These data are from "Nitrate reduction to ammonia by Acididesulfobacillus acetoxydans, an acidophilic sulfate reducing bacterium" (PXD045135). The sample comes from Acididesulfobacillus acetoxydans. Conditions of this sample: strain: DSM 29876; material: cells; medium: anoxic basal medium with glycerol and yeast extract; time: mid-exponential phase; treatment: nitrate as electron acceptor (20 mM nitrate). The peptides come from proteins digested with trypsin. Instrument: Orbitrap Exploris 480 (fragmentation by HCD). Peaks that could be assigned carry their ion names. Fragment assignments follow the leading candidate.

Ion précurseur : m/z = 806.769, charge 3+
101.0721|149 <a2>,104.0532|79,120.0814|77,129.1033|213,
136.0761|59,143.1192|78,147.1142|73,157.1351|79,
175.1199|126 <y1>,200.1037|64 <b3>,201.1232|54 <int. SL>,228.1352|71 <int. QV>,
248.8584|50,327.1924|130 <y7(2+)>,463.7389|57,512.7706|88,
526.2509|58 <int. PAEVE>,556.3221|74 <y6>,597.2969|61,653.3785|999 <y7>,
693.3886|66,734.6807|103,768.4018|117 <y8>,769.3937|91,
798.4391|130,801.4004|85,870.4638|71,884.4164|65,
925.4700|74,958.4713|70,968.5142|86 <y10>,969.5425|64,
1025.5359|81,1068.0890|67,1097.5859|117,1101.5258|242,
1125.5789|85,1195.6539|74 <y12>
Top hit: GAAPAEVESALQVVQSLDPPGVGAR [high]
Formula: C104H172N30O36
Matched intensity: 46%
Cleavages seen: 7 of 24
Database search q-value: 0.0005
Protein's organism: Acididesulfobacillus acetoxydans
Precursor neutral mass: 2417.285 Da
Order not fixed by the main ion series: G1-A3, P4-V13, V14-Q15, S16-L17, P20-A24